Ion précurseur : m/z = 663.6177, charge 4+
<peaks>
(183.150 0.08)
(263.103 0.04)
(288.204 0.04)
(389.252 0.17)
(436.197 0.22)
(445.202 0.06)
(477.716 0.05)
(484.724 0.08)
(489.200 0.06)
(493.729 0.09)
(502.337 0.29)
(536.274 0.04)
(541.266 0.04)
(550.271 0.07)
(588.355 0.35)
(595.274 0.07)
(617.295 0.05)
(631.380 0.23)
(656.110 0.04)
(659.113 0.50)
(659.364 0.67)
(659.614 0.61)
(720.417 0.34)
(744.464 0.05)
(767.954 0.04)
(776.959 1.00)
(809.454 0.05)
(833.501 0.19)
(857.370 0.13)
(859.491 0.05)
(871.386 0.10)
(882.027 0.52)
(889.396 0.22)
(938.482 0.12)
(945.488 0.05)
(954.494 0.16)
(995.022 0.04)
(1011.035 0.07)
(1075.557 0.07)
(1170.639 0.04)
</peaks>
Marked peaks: 288.204 is y2 | 389.252 is y3 | 502.337 is y4 | 631.380 is y5 | 744.464 is y6 | 859.491 is y7 | 1170.639 is y10 | 720.417 is y12^2 | 776.959 is y13^2 | 833.501 is y14^2 | 882.027 is y15^2 | 588.355 is y15^3 | 889.396 is b7 | 445.202 is b7^2 | 493.729 is b8^2 | 550.271 is b9^2 | 954.494 is b16^2 | 1011.035 is b17^2 | 1075.557 is b18^2 | 767.954 is y13-18^2 | 595.274 is b5-18 | 871.386 is b7-18 | 436.197 is b7-18^2 | 484.724 is b8-18^2 | 541.266 is b9-18^2 | 945.488 is b16-18^2 | 659.113 is prec-18^4 | 659.364 is prec-17^4 | 659.614 is prec-17^4 13C
Candidate sequences:
- EEKPEFD(+14.02)PILLRPVDDLELTVR(+14.02), 0.45
- EE(+14.02)KPEFDPILLRPVDDLELTVR(+14.02), 0.10
- E(+14.02)EKPEFDPILLRPVDDLELTVR(+14.02), 0.10
- EEKPE(+14.02)FDPILLRPVDDLELTVR(+14.02), 0.10
These differ only in where the modification sits.
Protein's organism: Escherichia coli; Measured neutral mass: 2650.442 Da

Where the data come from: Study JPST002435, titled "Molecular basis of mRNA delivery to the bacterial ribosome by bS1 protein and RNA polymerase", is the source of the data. Organism(s): Escherichia coli. Recorded for this sample: fraction: peptide SEC fraction 6. The proteins had been digested by trypsin. MS instrument: Orbitrap Fusion Lumos | fragmentation: HCD.